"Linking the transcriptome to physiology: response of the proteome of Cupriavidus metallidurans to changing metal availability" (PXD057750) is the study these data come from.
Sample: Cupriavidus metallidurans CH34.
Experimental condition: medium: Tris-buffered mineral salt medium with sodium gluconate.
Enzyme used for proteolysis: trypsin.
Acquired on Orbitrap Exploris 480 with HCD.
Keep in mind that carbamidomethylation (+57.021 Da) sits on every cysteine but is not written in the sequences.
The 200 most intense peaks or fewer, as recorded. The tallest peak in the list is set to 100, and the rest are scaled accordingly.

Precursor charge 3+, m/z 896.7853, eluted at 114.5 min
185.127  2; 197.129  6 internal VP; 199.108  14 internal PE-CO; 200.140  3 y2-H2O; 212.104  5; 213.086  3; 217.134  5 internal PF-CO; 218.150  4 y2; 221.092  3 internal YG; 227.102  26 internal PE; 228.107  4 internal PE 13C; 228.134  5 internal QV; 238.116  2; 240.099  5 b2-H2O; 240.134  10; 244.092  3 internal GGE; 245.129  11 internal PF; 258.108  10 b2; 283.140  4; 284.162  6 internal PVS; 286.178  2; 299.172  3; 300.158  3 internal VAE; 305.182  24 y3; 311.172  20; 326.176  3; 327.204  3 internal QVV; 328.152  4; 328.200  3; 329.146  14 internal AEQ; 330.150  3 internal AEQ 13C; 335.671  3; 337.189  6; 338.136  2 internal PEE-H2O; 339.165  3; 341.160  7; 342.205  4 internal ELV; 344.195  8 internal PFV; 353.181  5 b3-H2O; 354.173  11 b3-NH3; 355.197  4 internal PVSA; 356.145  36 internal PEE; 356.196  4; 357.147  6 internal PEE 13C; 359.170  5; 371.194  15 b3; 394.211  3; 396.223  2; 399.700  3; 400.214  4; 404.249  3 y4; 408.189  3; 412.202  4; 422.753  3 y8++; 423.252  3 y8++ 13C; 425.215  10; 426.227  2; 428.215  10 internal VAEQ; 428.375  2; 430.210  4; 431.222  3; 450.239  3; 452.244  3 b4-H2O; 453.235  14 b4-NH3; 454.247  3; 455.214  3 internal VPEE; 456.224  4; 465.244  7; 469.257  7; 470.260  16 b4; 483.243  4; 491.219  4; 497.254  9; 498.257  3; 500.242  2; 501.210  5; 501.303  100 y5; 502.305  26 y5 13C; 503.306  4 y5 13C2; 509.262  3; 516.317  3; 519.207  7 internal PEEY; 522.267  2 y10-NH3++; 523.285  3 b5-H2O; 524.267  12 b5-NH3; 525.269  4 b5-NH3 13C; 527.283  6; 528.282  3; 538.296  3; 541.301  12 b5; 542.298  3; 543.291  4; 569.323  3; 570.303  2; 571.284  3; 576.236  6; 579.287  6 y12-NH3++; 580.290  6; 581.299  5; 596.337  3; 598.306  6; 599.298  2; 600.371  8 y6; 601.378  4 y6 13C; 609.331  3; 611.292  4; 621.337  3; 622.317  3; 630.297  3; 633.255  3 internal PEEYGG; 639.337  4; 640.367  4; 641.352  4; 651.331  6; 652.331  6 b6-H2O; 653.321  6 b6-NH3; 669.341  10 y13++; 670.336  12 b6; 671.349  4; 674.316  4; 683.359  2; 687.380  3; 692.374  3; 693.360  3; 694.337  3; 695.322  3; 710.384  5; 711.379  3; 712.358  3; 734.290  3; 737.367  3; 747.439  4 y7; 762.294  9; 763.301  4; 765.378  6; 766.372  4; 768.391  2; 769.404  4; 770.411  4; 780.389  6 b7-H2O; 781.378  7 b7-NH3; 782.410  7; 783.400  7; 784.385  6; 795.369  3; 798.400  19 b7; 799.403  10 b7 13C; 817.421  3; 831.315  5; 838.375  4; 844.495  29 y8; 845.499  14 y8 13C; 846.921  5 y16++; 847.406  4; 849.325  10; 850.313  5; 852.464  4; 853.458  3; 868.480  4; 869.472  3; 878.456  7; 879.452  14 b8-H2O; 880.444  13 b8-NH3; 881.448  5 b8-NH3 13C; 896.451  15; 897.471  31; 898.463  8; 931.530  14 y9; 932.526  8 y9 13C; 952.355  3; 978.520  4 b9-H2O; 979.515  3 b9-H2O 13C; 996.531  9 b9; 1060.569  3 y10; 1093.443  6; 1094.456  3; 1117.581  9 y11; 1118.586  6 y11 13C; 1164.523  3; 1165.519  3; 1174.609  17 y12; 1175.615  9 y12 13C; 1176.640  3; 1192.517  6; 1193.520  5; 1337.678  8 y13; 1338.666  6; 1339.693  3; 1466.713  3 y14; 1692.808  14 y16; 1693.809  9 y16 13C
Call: QELVAEQVVPEEYGGESPFVPVSAK
Assignment confidence: high, 99%
PTMs: none | Calculated monoisotopic mass: 2687.3330 Da | Protein match: Translation initiation factor IF-2 (infB, Q1LLR6) | Residues: 602-626 | Protein's organism: Cupriavidus metallidurans | Observed mass: 2687.334 Da | Residues the ladder does not order: Q1-E2, P10-E11, A24-K25